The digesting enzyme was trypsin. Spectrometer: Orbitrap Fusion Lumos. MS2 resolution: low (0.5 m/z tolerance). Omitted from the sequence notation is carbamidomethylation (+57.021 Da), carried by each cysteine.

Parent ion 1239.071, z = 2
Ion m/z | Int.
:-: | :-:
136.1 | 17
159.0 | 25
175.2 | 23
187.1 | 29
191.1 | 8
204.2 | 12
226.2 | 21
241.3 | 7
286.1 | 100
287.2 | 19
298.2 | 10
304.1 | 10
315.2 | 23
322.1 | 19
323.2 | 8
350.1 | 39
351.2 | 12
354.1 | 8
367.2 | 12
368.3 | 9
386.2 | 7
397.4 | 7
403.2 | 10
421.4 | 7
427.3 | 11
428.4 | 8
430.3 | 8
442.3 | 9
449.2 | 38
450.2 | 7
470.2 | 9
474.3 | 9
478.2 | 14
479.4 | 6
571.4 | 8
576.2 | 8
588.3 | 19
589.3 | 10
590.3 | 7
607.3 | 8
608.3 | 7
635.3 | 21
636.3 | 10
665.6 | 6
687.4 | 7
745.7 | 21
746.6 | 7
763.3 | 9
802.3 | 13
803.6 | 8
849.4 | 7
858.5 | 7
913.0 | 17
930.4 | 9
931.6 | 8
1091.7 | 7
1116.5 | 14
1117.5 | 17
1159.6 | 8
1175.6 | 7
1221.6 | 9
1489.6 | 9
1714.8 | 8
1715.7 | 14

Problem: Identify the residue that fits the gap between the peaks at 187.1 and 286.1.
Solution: The residue matching the gap of 99.0 is valine (V), residue mass 99.1.

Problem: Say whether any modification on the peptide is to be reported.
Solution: No reportable modification.

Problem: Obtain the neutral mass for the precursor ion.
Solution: Take the m/z, subtract 1.00728, multiply what remains by 2, and you get 2476.127 Da.

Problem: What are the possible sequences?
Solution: DAVYWQPQPFEGEENVNAVER
Match probability: 0.99

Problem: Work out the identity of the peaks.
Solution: 286.1 b3; 449.2 b4; 187.1 b2; 175.2 y1; 635.3 b5; 745.7 y13(2+); 588.3 y5; 913.0 y16-H2O(2+); 136.1 imm Y; 1116.5 y10; 636.3 b5 M+1; 403.2 y3; 304.1 y2; 474.3 y4; 763.3 b6; 930.4 y8; 1489.6 y13; 571.4 y5-NH3; 1714.8 y15; 607.3 a5; 421.4 a4; 450.2 b4 M+1; 687.4 y6; 386.2 y3-NH3

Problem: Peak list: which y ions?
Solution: y1, y2, y3, y4, y5, y6, y8, y10, y13 and y15.